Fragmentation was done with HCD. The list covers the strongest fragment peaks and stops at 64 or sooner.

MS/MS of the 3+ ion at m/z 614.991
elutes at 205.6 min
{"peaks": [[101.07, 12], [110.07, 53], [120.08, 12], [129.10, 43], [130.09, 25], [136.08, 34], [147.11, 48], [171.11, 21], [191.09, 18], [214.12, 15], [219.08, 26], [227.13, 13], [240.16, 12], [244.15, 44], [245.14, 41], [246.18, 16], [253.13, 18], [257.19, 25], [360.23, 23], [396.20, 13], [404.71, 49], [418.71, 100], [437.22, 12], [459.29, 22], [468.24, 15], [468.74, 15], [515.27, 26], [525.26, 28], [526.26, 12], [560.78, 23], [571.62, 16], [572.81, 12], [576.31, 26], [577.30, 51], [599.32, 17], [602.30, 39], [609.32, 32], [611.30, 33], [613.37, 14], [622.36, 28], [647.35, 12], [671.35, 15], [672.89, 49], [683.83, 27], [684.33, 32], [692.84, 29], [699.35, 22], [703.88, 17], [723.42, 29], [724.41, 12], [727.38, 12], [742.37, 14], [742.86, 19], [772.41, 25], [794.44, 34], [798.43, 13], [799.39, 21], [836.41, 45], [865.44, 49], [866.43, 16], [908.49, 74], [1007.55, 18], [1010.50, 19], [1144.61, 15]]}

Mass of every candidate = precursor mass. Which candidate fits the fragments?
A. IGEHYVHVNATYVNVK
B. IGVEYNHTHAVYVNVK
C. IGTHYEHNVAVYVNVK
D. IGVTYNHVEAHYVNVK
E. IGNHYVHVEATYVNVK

It's A: IGEHYVHVNATYVNVK. A count of matched b and y ions gives 25 for A, 12 for B, 12 for C, 11 for D and 14 for E.

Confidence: 99%
Ion assignments:
  110.07 imm H
  129.10 y1-H2O
  130.09 y1-NH3
  136.08 imm Y
  147.11 y1
  171.11 b2
  214.12 int(VN)
  246.18 y2
  360.23 y3
  418.71 b7++
  437.22 b4
  459.29 y4
  468.24 b8++
  468.74 b8++ M+1
  515.27 y13+++
  525.26 b9++
  560.78 b10++
  572.81 y10++
  602.30 b11-H2O++
  609.32 p-NH3+++
  611.30 b11++
  622.36 y5
  671.35 a6
  683.83 b12-H2O++
  684.33 b12-NH3++
  692.84 b12++
  699.35 b6
  703.88 y12++
  742.37 b13++
  742.86 b13++ M+1
  772.41 y13++
  794.44 y7
  799.39 b14++
  836.41 b7
  865.44 y15++
  908.49 y8
  1007.55 y9
  1144.61 y10